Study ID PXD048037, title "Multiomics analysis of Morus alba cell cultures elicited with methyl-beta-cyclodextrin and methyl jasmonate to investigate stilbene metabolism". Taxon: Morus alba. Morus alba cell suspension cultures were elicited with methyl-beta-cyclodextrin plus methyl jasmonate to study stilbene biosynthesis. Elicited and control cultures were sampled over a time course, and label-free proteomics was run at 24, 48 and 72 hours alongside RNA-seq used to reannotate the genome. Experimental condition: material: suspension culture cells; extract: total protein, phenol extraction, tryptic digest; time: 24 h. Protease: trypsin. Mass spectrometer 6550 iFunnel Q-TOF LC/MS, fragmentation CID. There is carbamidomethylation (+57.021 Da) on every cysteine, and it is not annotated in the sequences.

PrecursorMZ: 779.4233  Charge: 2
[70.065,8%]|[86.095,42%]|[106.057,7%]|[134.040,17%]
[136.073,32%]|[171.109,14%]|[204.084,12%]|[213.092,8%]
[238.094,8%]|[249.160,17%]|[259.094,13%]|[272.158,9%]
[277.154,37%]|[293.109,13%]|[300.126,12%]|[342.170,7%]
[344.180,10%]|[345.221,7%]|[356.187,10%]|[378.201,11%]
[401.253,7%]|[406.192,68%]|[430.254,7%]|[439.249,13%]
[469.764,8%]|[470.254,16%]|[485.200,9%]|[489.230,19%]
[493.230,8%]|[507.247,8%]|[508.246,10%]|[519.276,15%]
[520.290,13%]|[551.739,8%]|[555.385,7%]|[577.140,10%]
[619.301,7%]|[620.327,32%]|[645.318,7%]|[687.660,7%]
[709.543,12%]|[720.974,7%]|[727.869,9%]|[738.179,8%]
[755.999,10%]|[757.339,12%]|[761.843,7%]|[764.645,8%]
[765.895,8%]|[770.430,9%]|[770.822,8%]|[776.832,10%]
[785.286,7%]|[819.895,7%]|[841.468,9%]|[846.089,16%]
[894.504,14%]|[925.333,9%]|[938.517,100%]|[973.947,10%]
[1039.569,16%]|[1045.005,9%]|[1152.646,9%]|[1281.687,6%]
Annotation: {"938.517": "y8", "406.192": "b3", "86.095": "imm(L/I)", "277.154": "b2", "620.327": "b5", "136.073": "imm(Y)", "249.160": "a2", "1039.569": "y9", "519.276": "b4", "520.290": "y9^2", "293.109": "internal-YE", "378.201": "a3", "344.180": "internal-EIT", "770.430": "precursor-H2O^2", "841.468": "y7", "1152.646": "y10", "70.065": "imm(P)", "469.764": "y8^2", "345.221": "y3", "1281.687": "y11"}
Top hit: LYEITPPVNWGIR
Conf.: very strong
Not ruled out: none
Intensity explained: 52%; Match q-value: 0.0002; Protein match: Band 7 domain-containing protein (L484_001583, W9QC73); Location: 92-104; Precursor neutral mass: 1556.832 Da; Residues the ladder does not order: L1-Y2, P7-W10, G11-R13